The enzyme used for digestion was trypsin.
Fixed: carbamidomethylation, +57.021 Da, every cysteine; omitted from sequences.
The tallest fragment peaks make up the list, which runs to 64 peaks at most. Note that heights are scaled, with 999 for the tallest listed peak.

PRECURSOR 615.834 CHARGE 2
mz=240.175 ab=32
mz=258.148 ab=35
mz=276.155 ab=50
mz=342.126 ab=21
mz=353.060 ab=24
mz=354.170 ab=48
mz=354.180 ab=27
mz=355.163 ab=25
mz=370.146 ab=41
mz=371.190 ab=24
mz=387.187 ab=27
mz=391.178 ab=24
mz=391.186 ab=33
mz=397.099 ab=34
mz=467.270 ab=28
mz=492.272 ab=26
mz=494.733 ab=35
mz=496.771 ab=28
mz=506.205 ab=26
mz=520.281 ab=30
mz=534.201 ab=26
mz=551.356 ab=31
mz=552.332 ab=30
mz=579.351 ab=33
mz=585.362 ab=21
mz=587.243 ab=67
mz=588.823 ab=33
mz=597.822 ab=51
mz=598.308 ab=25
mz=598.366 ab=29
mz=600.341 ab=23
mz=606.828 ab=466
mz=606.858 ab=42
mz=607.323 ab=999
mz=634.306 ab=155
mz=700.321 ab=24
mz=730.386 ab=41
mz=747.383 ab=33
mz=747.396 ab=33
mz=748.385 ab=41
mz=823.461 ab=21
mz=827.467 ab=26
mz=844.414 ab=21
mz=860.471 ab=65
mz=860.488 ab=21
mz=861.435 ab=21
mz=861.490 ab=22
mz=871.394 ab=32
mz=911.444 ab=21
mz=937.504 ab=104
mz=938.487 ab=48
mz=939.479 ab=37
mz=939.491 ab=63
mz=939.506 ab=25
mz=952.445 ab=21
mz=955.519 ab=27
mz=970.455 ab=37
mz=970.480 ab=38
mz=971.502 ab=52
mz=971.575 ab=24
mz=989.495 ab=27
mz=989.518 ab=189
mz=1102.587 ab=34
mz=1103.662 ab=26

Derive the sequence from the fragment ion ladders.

The precursor at m/z 615.834 with charge 2+ has a neutral mass of 1229.653 Da.

The y series goes from the C-terminus, and its starting value is water plus a proton (19.018):
y2 276.155: +257.137 = perhaps E + K, or R + T (order unknown)
y3 391.186: +115.031 = D
y4 506.205: +115.019 = D
y5 634.306: +128.101 = K
y6 747.383: +113.077 = L/I
y7 860.471: +113.088 = L/I
y8 989.518: +129.047 = E
y9 1102.587: +113.069 = L/I
Remaining mass between the last y ion and MH+: 128.07 = Q

The b series goes from the N-terminus, and its starting value is a proton (1.007):
b? 371.190: +370.183 = unidentified residues
b? 955.519: +584.329 = unidentified residues
Gap from the last b ion to MH+ - H2O: 257.13 = perhaps A + W, or E + K, or R + T (order unknown)

From these steps alone: QLELLKDD<257.137>. Each L may be isoleucine.

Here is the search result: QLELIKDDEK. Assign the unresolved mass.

The gap of 257.137 is EK, calculated 257.138.
Its calculated mass is 1229.650 Da, and the precursor gives 1229.653.

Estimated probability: 0.99
Assigned peaks:
* 276.16 = y2
* 391.19 = y3
* 506.21 = y4
* 634.31 = y5
* 747.38 = y6
* 860.47 = y7
* 989.52 = y8
* 1102.59 = y9
* 371.19 = b3
* 955.52 = b8
* 258.15 = y2-H2O
* 971.50 = y8-H2O
* 354.17 = b3-NH3
* 579.35 = b5-H2O
* 823.46 = b7-NH3
* 937.50 = b8-H2O
* 938.49 = b8-NH3
* 606.83 = p-H2O++
* 607.32 = p-NH3++